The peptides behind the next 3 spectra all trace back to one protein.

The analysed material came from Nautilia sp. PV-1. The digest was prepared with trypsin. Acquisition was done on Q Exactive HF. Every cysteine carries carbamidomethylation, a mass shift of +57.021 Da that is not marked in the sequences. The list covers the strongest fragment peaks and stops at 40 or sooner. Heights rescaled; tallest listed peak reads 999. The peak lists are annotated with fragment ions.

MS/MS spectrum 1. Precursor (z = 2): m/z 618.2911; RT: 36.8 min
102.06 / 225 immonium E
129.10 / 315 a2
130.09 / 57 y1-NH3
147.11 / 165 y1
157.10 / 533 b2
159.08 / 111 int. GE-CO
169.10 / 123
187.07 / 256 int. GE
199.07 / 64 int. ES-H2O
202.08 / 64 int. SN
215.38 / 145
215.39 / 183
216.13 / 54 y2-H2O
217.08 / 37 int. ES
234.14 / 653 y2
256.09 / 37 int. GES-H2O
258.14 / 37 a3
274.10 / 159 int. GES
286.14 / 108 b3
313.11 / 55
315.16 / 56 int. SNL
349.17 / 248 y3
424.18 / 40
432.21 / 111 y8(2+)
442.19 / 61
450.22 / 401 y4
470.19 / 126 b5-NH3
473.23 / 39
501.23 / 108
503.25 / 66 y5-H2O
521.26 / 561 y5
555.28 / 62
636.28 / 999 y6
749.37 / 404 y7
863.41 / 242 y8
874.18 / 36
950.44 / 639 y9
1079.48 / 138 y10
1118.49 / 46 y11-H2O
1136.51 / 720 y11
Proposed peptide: VGESNLDATDSK - secure

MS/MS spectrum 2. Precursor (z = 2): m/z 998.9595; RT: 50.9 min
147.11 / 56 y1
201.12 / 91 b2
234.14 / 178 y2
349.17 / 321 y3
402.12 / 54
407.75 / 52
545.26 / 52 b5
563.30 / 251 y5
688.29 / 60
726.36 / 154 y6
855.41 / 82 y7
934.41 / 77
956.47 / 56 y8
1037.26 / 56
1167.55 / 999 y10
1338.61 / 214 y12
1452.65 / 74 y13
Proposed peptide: VTTDQNGNPNTEYTIDSK - secure

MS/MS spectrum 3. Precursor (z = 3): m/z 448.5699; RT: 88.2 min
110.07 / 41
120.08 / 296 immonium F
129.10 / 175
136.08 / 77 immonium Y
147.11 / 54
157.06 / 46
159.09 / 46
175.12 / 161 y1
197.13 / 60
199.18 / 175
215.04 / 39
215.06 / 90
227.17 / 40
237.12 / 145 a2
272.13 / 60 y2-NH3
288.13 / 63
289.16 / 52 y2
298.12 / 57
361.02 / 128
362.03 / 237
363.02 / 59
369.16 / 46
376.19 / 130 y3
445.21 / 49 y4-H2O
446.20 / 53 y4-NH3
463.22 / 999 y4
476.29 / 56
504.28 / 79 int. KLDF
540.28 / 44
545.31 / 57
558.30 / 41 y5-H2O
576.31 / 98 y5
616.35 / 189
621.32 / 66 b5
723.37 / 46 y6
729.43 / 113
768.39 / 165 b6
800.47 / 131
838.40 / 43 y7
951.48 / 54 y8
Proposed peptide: TYKLDFISSNR - secure

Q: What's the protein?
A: General secretory pathway protein D (NAMH_1263, B9L5L8, Nautilia profundicola).

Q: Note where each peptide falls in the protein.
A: TYKLDFISSNR (109-119), VGESNLDATDSK (120-131), VTTDQNGNPNTEYTIDSK (297-314).

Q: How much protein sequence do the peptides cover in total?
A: 41 of the 445 residues, or 9%.